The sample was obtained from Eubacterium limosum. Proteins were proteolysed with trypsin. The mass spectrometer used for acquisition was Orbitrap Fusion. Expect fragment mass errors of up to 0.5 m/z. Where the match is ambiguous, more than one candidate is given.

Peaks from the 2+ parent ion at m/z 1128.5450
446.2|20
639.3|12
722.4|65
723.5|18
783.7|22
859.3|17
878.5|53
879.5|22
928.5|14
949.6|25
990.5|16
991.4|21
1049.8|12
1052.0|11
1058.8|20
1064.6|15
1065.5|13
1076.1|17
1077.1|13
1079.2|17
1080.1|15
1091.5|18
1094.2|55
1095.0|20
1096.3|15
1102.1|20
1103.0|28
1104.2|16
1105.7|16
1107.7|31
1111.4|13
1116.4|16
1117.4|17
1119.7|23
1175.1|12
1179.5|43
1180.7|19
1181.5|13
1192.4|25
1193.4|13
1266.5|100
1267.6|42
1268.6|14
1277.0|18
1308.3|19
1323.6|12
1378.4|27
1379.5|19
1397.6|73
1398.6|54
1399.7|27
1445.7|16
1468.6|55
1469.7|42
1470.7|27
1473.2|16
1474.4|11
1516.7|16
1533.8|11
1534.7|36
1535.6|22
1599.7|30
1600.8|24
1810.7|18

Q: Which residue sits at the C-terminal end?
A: R, that is, arginine.

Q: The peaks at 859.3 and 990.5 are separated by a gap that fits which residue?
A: That is a gap of 131.2, so it matches methionine (M) (residue mass 131.0).

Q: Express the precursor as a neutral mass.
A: First m/z − 1.00728, then × 2: 2255.075 Da.

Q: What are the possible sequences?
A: VPELSMMAMSDDAGVYIVTAR, probability 99%

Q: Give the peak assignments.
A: y4 (446.2), b6-H2O (639.3), y6 (722.4), y6 isotope (723.5), b8 (859.3), y8 (878.5), y8 isotope (879.5), y9 (949.6), b9 (990.5), y10 (1064.6), y10 isotope (1065.5), y20++ (1079.2), parent-H2O++ (1119.7), y11 (1179.5), b11 (1192.4), b11 isotope (1193.4), y12 (1266.5), y12 isotope (1267.6), b13 (1378.4), b13 isotope (1379.5), y13 (1397.6), y13 isotope (1398.6), y14 (1468.6), y14 isotope (1469.7), b15-H2O (1516.7), b15 (1534.7), b15 isotope (1535.6), y15 (1599.7), y15 isotope (1600.8), b17 (1810.7)

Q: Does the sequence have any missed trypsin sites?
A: There are none.

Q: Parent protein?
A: Homoserine O-acetyltransferase (metA, A0A6N3E5W5), residues 205 to 225; number of other genes with the same peptide: 1.